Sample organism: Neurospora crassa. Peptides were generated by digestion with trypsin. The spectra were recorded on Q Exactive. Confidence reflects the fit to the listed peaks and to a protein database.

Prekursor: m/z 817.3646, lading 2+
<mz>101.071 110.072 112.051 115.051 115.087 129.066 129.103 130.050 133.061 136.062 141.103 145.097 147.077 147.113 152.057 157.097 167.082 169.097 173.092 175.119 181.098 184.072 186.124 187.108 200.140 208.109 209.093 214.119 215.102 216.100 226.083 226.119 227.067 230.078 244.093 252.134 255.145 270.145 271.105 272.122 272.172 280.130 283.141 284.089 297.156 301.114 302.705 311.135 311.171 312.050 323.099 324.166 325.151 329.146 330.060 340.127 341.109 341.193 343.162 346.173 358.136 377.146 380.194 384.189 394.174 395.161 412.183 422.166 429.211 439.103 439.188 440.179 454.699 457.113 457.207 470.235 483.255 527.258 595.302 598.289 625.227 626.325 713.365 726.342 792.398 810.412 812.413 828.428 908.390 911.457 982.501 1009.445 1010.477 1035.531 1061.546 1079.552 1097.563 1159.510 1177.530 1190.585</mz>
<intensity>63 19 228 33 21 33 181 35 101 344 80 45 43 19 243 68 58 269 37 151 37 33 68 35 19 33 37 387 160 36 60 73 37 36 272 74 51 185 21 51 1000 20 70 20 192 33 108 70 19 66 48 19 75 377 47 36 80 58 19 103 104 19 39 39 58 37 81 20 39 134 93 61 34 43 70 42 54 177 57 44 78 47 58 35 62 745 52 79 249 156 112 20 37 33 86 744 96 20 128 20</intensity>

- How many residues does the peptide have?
  Peptide length = 16 residues.

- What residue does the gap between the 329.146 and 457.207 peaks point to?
  It works out to 128.061, which fits glutamine (Q) (residue mass 128.059).

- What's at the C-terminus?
  R = arginine.

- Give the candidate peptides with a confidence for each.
  GGVDQPATPSVGES[Phospho]PR
Estimated confidence: 99%

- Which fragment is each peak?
  101.07 is Imm-Q, 115.05 is b(2), 129.10 is int(GV-CO), 141.10 is int(PA-CO), 145.10 is int(AT-CO), 157.10 is int(GV), 169.10 is int(PA), 173.09 is int(AT), 175.12 is y(1), 186.12 is a(3), 187.11 is int(SV), 214.12 is b(3), 215.10 is int(VD), 216.10 is int(DQ-CO), 226.12 is int(QP), 244.09 is int(DQ), 252.13 is int(PAT-H2O), 255.15 is y(2)-NH3, 270.15 is int(PAT), 272.17 is y(2), 297.16 is int(QPA), 311.14 is b(4)-H2O, 329.15 is b(4), 341.19 is y(3)-H3PO4, 343.16 is int(VDQ), 412.18 is int(DQPA), 429.21 is a(5), 439.19 is b(5)-H2O, 440.18 is b(5)-NH3, 454.70 is y(8)++, 457.21 is b(5), 470.24 is y(4)-H3PO4, 527.26 is y(5)-H3PO4, 625.23 is y(5), 626.33 is y(6)-H3PO4, 713.37 is y(7)-H3PO4, 726.34 is b(8), 810.41 is y(8)-H3PO4, 908.39 is y(8), 911.46 is y(9)-H3PO4, 982.50 is y(10)-H3PO4, 1009.45 is y(9), 1079.55 is y(11)-H3PO4, 1159.51 is y(11)-H2O, 1177.53 is y(11)

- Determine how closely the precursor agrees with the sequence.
  From the calculated m/z, 817.3645, an error of +0.1 ppm follows.